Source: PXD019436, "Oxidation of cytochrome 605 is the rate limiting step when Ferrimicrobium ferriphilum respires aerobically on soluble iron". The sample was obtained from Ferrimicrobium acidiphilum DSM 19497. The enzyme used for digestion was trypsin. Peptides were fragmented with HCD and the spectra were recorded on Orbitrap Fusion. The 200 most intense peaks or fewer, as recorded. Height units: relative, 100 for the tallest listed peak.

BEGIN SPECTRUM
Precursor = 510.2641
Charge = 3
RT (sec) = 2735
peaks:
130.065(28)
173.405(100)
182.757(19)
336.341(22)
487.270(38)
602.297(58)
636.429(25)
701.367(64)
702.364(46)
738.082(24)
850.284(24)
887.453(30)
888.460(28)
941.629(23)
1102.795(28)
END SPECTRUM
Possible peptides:
  ASSPIWSVVDGPWK [90%]
Modifications: none
Monoisotopic mass: 1527.7722 Da
Matched intensity: 48%
Bonds covered: 4 of 13
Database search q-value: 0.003
Protein match: Bacterial extracellular solute-binding protein (FEAC_09250, A0A0D8FVB3)
Protein positions: 240-253
Taxon: Ferrimicrobium acidiphilum
Observed mass: 1527.770 Da
Order not shown by the fragments: A1-W6, S7-V8, G11-K14
Peak assignments:
y_4 487.270
y_5 602.297
y_6 701.367
y_6+i 702.364
y_8 887.453
y_8+i 888.460